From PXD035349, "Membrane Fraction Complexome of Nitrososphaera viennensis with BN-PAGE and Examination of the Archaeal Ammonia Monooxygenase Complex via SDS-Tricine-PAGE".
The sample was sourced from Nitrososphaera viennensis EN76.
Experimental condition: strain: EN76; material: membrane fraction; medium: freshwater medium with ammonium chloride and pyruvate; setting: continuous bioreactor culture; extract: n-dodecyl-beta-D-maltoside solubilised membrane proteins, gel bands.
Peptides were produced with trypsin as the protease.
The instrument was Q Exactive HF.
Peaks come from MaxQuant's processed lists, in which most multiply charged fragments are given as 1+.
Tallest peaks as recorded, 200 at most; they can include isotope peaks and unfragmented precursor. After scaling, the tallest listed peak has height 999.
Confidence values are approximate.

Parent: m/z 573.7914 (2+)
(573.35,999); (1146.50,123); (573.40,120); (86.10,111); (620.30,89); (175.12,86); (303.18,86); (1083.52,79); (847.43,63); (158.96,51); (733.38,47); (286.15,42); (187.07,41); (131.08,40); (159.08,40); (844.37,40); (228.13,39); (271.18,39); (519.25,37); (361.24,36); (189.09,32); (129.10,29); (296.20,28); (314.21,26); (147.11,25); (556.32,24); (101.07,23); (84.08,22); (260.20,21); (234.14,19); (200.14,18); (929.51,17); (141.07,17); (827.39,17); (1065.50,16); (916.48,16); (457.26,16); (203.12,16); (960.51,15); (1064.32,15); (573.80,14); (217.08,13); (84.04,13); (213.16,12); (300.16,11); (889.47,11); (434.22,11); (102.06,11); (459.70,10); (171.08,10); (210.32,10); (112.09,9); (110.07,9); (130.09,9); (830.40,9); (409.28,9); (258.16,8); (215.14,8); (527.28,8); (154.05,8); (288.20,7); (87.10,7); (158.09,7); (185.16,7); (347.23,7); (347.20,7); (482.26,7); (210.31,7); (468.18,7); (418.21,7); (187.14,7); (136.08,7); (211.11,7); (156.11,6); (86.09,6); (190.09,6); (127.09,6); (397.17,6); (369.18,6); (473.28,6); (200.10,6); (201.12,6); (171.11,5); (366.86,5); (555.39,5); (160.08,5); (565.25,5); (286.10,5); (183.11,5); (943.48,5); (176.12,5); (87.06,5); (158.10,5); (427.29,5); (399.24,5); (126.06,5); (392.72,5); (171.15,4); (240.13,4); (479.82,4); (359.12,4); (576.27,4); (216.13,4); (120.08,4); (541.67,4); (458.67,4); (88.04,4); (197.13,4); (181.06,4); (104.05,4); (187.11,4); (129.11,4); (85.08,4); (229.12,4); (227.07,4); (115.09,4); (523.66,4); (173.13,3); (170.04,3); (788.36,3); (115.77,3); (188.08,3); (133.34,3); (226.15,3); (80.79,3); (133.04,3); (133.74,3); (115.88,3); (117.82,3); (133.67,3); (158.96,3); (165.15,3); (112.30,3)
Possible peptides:
* GELNLTTDQR (prob. 99%)
Calculated monoisotopic mass: 1145.5677 Da
Mass error: +0.5 ppm
Matched intensity: 25%
Backbone bonds with an ion: 8 of 9
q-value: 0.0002
Protein's organism: Nitrososphaera viennensis
Observed mass: 1145.568 Da
Peaks accounted for:
  84.04 immonium E-H2O
  86.10 immonium L/I
  87.06 immonium N
  87.10 immonium L/I isotope
  88.04 immonium D
  101.07 immonium Q
  102.06 immonium E
  112.09 immonium R-NH3
  129.11 immonium R
  158.09 y1-NH3
  159.08 a2
  160.08 a2 isotope
  175.12 y1
  176.12 y1 isotope
  187.07 b2
  188.08 b2 isotope
  286.15 y2-NH3
  300.16 b3
  303.18 y2
  397.17 b4-NH3
  418.21 y3
  519.25 y4
  527.28 b5
  620.30 y5
  733.38 y6
  830.40 y7-NH3
  847.43 y7
  943.48 y8-NH3
  960.51 y8